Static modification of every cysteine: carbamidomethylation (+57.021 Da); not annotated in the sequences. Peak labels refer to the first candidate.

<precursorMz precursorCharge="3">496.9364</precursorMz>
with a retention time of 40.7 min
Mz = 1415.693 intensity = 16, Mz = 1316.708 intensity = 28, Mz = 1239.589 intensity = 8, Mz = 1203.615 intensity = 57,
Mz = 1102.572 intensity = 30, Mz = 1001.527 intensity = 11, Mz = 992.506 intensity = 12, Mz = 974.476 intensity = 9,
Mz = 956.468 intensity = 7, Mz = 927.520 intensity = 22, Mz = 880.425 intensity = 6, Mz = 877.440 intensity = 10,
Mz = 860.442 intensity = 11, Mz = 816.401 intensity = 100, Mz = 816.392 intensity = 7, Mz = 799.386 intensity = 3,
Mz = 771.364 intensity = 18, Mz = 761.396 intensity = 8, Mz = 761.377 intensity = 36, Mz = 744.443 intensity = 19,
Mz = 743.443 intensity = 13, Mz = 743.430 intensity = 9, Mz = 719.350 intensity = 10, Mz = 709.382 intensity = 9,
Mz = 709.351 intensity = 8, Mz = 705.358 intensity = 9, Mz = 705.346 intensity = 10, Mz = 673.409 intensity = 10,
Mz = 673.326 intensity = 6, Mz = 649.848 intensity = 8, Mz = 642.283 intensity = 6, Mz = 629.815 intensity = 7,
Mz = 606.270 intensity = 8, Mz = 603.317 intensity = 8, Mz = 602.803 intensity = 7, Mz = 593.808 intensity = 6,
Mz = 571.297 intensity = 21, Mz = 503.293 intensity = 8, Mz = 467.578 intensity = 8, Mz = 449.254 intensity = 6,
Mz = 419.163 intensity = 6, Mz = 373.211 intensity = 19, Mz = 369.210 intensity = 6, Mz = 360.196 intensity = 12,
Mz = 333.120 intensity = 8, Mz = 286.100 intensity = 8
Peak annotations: 360.196 y3; 369.210 b4-H2O; 373.211 internal-LTTG; 593.808 b12++; 606.270 y5; 649.848 y12-H2O++; 709.382 y13++; 719.350 y6; 799.386 y7-NH3; 816.401 y7; 1001.527 y9; 1102.572 y10; 1203.615 y11; 1316.708 y12
Leading candidate: ATLTTGKPIMDGQR
Reliability: secure
Other possibilities: none
Molecular formula: C62H109N19O21S; Mass error: +7.2 ppm; Matched intensity: 47%; Bonds covered: 10 of 13; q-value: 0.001; Neutral mass: 1487.787 Da; Order taken from the database: G6-K7, M10-D11, Q13-R14

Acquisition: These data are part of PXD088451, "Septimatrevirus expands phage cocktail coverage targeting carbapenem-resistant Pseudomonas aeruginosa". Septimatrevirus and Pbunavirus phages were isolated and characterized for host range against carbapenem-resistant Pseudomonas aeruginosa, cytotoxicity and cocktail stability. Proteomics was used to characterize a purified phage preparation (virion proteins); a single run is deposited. Peptides were generated by digestion with trypsin. MS/MS acquired on timsTOF HT.